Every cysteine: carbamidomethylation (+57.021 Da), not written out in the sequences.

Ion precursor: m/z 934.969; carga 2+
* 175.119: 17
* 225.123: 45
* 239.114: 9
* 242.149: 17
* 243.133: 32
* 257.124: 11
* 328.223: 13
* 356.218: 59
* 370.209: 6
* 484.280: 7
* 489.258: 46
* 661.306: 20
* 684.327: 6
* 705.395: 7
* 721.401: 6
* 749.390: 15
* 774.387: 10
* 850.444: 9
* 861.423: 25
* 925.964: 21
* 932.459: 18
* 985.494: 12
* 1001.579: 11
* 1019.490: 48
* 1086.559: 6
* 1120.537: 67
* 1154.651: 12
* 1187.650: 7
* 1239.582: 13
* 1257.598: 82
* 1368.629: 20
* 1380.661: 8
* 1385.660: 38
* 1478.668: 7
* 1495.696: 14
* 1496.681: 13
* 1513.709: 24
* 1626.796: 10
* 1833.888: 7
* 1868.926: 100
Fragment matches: [(175.119, "y1"), (225.123, "b2-H2O"), (239.114, "HT internal"), (242.149, "IQ internal"), (243.133, "b2"), (257.124, "QQ internal"), (328.223, "a3"), (356.218, "b3"), (370.209, "IQQ internal"), (484.280, "b4"), (489.258, "y3"), (661.306, "y5"), (684.327, "y12-H2O^2"), (721.401, "a6"), (749.390, "b6"), (774.387, "y6"), (850.444, "b7"), (861.423, "y7"), (925.964, "precursor-H2O^2"), (932.459, "y8"), (1019.490, "y9"), (1120.537, "y10"), (1239.582, "y11-H2O"), (1257.598, "y11"), (1368.629, "y12-NH3"), (1385.660, "y12"), (1495.696, "y13-H2O"), (1496.681, "y13-NH3"), (1513.709, "y13"), (1626.796, "y14"), (1868.926, "precursor")]
Proposed peptides:
1) (ac)-SIIQQHTSASLGDQWR (99%)
Modifications: acetylation on the N-terminus | Elemental formula: C80H125N25O27 | Taxon: Verticillium dahliae | Measured neutral mass: 1867.923 Da | Residues whose order the peaks leave open: S1-I2, G12-D13, Q14-W15

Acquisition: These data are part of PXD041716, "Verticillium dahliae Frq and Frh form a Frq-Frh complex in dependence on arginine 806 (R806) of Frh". The biological source of the sample is Verticillium dahliae JR2. Sample details: strain: JR2; material: mycelium; medium: simulated xylem medium; time: 2 days; extract: GFP pull-down eluate. Proteins were proteolysed with trypsin. The data come from Q Exactive HF. Multiply charged fragments may be listed at their singly charged m/z, since the data were charge-deconvoluted.